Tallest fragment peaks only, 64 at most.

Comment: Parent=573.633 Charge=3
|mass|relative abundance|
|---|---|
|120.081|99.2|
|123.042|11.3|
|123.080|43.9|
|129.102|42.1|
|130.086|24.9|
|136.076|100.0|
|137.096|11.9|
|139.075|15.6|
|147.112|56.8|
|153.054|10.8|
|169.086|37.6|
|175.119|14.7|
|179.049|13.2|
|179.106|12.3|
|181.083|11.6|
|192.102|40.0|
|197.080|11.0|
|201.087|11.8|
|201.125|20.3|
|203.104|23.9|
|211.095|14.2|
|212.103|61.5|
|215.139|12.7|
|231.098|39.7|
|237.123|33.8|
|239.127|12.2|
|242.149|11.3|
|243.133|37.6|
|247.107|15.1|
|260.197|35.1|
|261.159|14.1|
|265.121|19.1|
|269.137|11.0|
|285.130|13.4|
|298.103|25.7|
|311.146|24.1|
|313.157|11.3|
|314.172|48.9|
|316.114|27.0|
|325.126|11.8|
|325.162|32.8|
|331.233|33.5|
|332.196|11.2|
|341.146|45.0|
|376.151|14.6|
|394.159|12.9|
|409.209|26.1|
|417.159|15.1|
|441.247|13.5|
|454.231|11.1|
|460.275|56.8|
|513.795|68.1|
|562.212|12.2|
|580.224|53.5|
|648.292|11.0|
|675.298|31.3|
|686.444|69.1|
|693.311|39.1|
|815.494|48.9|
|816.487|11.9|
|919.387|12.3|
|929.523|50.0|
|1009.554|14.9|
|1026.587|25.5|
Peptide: YTEADLPNELLEAIK 0.99
Mods: none; Molecular formula: C77H123N17O27; Calculated monoisotopic mass: 1717.8774 Da; Intensity explained: 67%; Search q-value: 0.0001; Organism: Giardia intestinalis; Observed mass: 1717.877 Da; Stretches of unproven order: Y1-T2, A4-D5
Interpreted peaks: imm(Y) = 136.076, y6 = 686.444, y9²⁺ = 513.795, PN internal = 212.103, y4 = 460.275, y1 = 147.112, b5 = 580.224, y8 = 929.523, y7 = 815.494, LEA internal = 314.172, PNE internal = 341.146, y1-H2O = 129.102, TE internal = 231.098, b6 = 693.311, EL internal = 243.133, y2 = 260.197, a2 = 237.123, y3 = 331.233, b6-H2O = 675.298, EAD internal = 316.114, EAD-H2O internal = 298.103, y9 = 1026.587, y1-NH3 = 130.086, TE-CO internal = 203.104, b2 = 265.121, TEAD internal = 417.159, b2-H2O = 247.107, y9-NH3 = 1009.554, b3-H2O = 376.151, b3 = 394.159, EL-CO internal = 215.139, b5-H2O = 562.212, EA internal = 201.087, LPNE internal = 454.231

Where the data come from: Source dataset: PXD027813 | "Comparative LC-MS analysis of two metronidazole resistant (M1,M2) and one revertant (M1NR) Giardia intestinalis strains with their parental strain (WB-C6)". Sample: Giardia lamblia ATCC 50803. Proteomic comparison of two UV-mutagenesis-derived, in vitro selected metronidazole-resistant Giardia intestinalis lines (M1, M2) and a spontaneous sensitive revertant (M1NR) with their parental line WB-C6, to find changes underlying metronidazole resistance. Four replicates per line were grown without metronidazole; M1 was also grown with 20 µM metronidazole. Recorded for this sample: material: trophozoite cells; medium: TYI-S-33; strain: WB-C6; genotype: parental, metronidazole sensitive. Protease: trypsin. Run on Q Exactive Plus, fragmented with HCD.